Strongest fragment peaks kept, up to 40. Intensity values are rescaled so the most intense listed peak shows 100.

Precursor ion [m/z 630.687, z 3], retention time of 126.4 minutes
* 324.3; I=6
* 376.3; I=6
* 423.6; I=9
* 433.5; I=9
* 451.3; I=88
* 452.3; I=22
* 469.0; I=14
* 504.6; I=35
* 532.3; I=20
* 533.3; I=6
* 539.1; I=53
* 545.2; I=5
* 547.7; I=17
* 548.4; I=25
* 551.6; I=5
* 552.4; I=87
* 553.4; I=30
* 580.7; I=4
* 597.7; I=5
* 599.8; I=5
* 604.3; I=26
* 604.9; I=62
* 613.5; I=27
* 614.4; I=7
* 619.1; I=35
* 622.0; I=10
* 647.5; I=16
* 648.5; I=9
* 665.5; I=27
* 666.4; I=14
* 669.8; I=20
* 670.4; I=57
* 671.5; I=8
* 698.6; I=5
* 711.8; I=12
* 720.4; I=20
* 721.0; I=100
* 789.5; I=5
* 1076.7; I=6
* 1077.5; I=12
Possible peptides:
  (tmtpro)-QVPC(cam)FASMLTK(tmtpro)	99%
Mods: a TMTpro tag on the N-terminus, carbamidomethylation on C4 and a TMTpro tag on K11; Molecular formula: C72[13C]14H142N16[15N]4O22S2; Explained intensity: 59%; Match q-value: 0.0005; Protein: Caspase-6 (CASP6, P55212); Protein's organism: Homo sapiens; Order taken from the database: Q1-V2, P3-C4, F5-A6
Assignments:
* 324.3; I=6 (unknown)
* 376.3; I=6 (unknown)
* 423.6; I=9 (unknown)
* 433.5; I=9 (unknown)
* 451.3; I=88 (y(1))
* 452.3; I=22 (y(1) isotope)
* 469.0; I=14 (b(5)++ or y(6)-H2O++)
* 504.6; I=35 (b(6)++)
* 532.3; I=20 (b(2))
* 533.3; I=6 (b(2) isotope)
* 539.1; I=53 (b(7)-H2O++)
* 545.2; I=5 (unknown)
* 547.7; I=17 (b(7)++)
* 548.4; I=25 (unknown)
* 551.6; I=5 (y(7)++)
* 552.4; I=87 (y(2))
* 553.4; I=30 (y(2) isotope)
* 580.7; I=4 (unknown)
* 597.7; I=5 (unknown)
* 599.8; I=5 (unknown)
* 604.3; I=26 (b(8)-H2O++)
* 604.9; I=62 (unknown)
* 613.5; I=27 (b(8)++)
* 614.4; I=7 (unknown)
* 619.1; I=35 (unknown)
* 622.0; I=10 (unknown)
* 647.5; I=16 (y(3)-H2O)
* 648.5; I=9 (unknown)
* 665.5; I=27 (y(3))
* 666.4; I=14 (y(3) isotope)
* 669.8; I=20 (b(9)++)
* 670.4; I=57 (unknown)
* 671.5; I=8 (unknown)
* 698.6; I=5 (unknown)
* 711.8; I=12 (unknown)
* 720.4; I=20 (b(10)++ or y(10)-H2O++)
* 721.0; I=100 (unknown)
* 789.5; I=5 (b(4))
* 1076.7; I=6 (b(7)-H2O)
* 1077.5; I=12 (b(7)-NH3)

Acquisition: The material is from Homo sapiens. Conditions of this sample: strain: HEK293T; material: cell lysate, soluble fraction after heating; treatment: thermal gradient 42-62 °C (PISA); fraction: 3. Digestion: trypsin. Instrument: Orbitrap Eclipse, CID. Low-resolution MS/MS; allow 0.5 m/z on fragment masses.